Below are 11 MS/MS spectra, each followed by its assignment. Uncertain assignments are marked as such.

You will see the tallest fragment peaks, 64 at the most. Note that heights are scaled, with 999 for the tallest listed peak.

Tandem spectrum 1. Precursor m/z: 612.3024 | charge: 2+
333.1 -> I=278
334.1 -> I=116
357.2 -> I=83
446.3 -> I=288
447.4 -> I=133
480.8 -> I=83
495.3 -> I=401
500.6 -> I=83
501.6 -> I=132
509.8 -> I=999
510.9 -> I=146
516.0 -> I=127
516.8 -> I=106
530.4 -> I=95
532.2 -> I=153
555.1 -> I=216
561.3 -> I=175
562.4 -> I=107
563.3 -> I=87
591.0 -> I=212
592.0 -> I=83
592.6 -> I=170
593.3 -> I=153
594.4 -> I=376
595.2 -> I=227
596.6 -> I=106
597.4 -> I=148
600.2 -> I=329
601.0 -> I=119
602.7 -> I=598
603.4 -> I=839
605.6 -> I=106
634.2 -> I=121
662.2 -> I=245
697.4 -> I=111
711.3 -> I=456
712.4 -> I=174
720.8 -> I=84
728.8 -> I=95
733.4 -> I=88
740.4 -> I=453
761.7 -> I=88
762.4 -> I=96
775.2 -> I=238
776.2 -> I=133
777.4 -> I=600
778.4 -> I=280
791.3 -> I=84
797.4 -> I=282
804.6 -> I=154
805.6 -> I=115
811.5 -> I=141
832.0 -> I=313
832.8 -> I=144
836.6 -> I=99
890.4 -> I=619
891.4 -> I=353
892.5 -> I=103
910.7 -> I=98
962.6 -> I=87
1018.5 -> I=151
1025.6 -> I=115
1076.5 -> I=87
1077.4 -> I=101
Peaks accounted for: b3 at 333.1; b4 or y8(2+) at 446.3; b5 at 561.3; parent-H2O(2+) at 603.4; y7 at 778.4; y10 at 1076.5; b10 at 1077.4
Matches:
- M[Oxidation]GQLDSQSTLK, probability 60%
- other, probability 40%

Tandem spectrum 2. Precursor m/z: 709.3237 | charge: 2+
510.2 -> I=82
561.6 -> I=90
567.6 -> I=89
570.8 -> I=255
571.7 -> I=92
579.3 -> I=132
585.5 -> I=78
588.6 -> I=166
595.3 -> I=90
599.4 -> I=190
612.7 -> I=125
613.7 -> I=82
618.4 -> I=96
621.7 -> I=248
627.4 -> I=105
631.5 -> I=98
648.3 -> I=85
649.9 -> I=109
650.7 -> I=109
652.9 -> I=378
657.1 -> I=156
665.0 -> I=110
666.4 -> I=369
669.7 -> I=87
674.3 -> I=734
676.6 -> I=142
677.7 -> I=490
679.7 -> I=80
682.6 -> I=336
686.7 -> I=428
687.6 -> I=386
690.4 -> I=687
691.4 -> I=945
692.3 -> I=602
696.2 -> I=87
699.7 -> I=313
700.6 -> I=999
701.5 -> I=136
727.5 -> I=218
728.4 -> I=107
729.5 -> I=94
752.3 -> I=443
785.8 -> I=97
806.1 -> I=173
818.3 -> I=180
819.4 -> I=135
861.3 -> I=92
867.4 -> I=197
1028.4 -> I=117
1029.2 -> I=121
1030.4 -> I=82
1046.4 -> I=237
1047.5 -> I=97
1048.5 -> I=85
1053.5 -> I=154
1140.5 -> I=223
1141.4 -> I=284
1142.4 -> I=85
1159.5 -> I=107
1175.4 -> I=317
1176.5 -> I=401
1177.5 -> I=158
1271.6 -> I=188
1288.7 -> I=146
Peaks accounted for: y9(2+) at 570.8; b5-H2O at 648.3; b5 at 666.4; parent-H2O(2+) at 700.6; y6 at 752.3; y7 at 867.4; y8 at 1053.5; y9 at 1140.5; b10 at 1271.6
Matches:
- YNSWDYAENKK, probability 90%

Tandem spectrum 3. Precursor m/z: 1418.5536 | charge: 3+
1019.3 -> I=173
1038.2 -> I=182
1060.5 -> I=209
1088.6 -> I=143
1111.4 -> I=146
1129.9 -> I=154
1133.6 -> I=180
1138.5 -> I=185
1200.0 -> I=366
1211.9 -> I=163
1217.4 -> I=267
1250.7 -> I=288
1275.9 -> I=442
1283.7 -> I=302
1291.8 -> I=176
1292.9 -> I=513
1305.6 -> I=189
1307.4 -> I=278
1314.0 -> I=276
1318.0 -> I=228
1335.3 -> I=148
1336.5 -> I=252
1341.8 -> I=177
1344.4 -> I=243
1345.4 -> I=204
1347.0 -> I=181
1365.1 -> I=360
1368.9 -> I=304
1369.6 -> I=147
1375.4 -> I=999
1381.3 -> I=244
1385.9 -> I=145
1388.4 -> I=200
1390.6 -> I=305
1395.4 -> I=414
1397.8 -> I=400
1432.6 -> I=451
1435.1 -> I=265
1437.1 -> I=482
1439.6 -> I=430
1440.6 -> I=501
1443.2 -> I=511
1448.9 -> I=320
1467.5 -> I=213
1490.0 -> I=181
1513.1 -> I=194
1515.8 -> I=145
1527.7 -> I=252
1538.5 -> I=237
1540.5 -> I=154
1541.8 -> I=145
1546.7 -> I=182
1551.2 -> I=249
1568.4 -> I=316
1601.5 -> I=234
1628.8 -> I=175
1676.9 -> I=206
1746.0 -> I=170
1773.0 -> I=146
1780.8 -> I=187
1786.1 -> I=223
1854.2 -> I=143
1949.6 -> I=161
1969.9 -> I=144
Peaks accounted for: nothing assigned
Matches: none found

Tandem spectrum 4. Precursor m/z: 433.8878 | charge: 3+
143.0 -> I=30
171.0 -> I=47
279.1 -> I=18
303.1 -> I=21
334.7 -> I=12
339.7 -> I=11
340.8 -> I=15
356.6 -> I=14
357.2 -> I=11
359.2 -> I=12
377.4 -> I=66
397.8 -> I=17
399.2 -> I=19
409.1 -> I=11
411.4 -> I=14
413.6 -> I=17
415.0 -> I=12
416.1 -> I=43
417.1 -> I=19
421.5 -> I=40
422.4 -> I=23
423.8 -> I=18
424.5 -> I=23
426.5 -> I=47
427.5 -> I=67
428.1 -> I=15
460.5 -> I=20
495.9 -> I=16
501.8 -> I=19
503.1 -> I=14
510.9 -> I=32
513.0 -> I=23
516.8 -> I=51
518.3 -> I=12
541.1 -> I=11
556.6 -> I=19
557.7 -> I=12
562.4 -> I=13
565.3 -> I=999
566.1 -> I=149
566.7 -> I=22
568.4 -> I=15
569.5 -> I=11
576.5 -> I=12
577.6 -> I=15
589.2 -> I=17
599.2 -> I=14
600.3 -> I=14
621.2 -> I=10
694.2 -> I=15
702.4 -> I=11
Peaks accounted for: a2 at 143.0; b2 at 171.0; b9-H2O(2+) at 510.9; y8(2+) at 516.8; y9(2+) at 565.3
Matches:
- GLPHFQFNPDK, probability 35%
- other, probability 65%

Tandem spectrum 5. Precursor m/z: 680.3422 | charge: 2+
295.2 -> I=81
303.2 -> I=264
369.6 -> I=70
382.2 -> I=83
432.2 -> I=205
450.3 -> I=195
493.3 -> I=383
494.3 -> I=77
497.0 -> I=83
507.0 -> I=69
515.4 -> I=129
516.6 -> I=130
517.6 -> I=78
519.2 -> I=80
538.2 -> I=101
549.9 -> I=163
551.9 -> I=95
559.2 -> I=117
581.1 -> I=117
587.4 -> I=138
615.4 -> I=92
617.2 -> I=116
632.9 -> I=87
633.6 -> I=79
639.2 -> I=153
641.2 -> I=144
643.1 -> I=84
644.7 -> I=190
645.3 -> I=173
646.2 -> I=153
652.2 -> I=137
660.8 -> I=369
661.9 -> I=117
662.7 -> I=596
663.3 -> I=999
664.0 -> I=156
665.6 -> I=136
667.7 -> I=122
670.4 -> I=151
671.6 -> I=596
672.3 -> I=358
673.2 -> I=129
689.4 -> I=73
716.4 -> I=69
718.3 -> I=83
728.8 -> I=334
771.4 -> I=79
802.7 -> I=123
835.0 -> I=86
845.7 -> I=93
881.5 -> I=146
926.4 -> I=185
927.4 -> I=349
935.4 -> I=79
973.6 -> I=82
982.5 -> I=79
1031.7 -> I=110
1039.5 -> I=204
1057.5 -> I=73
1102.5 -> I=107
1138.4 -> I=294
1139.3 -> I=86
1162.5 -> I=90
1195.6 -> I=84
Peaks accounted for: y3 at 303.2; b4 at 515.4; y10(2+) at 551.9; y6 at 615.4; parent-H2O(2+) at 671.6; y7 at 716.4; y8 at 845.7; b8-H2O at 926.4; b8-NH3 at 927.4; y9 at 973.6; b9-H2O at 1039.5; b9 at 1057.5; y10 at 1102.5; b10-H2O at 1138.4; b10-H2O isotope at 1139.3; b11-H2O at 1195.6
Matches:
- EQEQETQAIVGK, probability 85%
- other, probability 15%

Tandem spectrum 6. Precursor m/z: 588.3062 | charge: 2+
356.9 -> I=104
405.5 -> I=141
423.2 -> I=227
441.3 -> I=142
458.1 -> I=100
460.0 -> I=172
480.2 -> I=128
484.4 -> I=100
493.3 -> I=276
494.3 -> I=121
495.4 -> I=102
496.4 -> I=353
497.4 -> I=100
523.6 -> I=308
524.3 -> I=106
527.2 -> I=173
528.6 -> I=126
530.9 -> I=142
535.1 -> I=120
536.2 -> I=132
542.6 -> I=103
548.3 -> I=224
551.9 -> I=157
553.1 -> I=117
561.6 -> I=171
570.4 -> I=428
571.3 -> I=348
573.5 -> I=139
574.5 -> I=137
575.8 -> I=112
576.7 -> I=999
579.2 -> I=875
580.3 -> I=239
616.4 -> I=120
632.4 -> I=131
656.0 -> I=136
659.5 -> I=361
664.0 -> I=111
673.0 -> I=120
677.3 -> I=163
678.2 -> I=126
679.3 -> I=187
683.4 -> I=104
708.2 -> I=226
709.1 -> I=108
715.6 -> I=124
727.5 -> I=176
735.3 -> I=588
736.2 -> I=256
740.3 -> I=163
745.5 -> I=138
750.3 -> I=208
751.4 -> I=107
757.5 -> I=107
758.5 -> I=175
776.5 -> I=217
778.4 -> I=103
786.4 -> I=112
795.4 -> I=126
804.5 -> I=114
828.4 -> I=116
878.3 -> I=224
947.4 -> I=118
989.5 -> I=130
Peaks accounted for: y5 at 493.3; y5 isotope at 494.3; y9(2+) at 496.4; parent-H2O(2+) at 579.2; y6 at 679.3; b6 at 683.4; b7 at 740.3; y7 at 750.3; y7 isotope at 751.4; y8 at 878.3
Matches:
- ALLQAWGSSDK, probability 90%

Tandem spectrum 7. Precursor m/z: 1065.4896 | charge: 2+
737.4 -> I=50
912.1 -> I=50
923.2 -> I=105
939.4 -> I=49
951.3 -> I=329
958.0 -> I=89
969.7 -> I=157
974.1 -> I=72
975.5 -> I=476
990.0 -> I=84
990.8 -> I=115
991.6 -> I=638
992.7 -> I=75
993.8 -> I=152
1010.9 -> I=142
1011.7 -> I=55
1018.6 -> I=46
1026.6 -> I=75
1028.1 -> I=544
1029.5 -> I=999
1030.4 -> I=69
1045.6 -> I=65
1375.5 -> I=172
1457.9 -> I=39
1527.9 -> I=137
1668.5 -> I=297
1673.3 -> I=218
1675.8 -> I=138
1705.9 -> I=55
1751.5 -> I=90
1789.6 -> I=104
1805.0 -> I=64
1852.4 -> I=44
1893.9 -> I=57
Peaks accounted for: nothing assigned
Matches: not identified

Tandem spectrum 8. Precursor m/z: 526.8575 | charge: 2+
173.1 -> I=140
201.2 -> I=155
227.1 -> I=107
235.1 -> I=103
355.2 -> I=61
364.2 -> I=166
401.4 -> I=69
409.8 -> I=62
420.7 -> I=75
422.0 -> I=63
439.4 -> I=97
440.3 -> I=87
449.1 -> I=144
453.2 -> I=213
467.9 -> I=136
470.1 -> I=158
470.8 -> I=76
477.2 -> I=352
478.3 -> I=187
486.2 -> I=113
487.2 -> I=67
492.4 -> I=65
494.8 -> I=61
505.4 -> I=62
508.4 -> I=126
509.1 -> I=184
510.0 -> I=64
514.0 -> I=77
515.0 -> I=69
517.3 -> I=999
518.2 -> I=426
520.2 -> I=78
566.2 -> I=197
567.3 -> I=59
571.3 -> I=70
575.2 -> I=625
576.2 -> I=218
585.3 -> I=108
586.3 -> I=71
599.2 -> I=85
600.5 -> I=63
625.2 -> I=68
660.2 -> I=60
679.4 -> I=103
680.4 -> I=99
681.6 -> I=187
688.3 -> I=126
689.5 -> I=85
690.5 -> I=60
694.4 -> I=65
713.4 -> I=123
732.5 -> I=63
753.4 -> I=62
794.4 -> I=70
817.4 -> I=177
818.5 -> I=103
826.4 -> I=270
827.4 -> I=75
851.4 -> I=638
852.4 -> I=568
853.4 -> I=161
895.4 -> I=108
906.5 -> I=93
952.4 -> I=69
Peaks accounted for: b2 at 227.1; y5 at 585.3; b6 at 694.4; y6 at 713.4; y7 at 826.4; y7 isotope at 827.4; b8 at 906.5
Matches:
- ILLKPEVLK, probability 80%
- other, probability 20%

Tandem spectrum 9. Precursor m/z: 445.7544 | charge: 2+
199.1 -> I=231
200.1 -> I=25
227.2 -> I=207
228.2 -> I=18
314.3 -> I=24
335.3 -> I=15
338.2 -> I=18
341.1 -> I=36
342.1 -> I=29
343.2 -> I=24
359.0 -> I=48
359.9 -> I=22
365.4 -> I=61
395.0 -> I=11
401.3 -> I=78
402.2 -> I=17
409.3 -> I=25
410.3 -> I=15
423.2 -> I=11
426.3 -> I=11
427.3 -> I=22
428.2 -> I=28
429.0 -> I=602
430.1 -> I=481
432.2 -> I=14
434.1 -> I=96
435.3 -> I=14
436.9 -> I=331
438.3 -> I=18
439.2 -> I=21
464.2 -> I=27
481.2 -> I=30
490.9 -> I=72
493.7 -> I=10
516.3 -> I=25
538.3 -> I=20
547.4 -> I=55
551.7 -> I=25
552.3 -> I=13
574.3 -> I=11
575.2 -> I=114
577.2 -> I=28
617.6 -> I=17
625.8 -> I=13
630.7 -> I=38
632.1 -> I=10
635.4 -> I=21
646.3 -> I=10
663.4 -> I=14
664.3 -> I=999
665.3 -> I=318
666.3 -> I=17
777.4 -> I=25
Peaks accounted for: a2 at 199.1; b2 at 227.2; b3 at 314.3; b4-H2O at 409.3; b4 at 427.3; parent-H2O(2+) at 436.9; y4 at 464.2; b5-H2O at 538.3; y5 at 577.2; y6 at 664.3; y6 isotope at 665.3; y7 at 777.4
Matches:
- LISLEMGK, probability 85%
- other, probability 15%

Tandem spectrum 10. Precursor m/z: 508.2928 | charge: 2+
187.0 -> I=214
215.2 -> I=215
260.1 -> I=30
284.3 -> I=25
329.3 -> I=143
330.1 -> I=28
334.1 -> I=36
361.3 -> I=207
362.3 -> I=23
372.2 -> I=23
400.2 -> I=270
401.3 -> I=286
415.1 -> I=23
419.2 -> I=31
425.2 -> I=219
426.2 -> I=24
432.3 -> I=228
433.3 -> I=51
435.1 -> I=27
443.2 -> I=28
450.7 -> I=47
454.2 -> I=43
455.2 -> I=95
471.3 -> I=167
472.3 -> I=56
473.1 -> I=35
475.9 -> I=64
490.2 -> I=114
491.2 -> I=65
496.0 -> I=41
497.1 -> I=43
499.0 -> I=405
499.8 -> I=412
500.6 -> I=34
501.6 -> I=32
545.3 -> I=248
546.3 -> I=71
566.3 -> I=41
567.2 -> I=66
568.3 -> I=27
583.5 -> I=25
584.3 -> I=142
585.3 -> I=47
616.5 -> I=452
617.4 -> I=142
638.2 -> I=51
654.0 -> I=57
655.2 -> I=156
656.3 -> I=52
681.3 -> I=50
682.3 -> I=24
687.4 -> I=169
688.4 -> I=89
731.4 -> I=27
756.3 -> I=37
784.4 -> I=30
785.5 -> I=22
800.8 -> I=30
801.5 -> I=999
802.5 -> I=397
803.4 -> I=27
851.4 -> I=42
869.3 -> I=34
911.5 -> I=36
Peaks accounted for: y2 at 260.1; y3 at 361.3; y3 isotope at 362.3; y4 at 432.3; y4 isotope at 433.3; parent-H2O(2+) at 499.8; b6-H2O at 566.3; b6 at 584.3; b6 isotope at 585.3; b7 at 655.2; b7 isotope at 656.3; b8 at 756.3; b9-H2O at 851.4; b9 at 869.3
Matches:
- IDAVNAATIK, probability 70%
- other, probability 30%

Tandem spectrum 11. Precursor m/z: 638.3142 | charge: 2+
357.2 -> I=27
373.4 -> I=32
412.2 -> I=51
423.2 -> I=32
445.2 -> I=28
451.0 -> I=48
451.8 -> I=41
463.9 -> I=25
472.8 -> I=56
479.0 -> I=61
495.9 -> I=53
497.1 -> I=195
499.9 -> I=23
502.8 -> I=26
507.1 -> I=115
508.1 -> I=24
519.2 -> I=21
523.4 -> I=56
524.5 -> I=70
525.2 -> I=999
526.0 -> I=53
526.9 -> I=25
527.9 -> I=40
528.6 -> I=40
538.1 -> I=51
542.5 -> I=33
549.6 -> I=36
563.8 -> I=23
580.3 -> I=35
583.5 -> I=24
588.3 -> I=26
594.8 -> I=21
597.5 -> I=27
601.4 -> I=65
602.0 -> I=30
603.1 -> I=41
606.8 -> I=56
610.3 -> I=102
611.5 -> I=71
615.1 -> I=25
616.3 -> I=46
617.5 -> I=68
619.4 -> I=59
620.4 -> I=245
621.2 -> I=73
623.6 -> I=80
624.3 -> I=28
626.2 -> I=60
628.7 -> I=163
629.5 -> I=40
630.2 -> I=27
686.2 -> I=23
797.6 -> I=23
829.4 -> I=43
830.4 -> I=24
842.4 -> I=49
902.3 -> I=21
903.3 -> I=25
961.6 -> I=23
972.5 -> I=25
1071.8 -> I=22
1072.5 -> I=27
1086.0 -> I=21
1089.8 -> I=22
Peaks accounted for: nothing assigned
Matches: no reliable match

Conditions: The origin of the sample is Ceratopteris richardii. Proteolysis was carried out with trypsin. For these measurements the instrument was Orbitrap Fusion. Fragment m/z values are accurate only to about 0.5.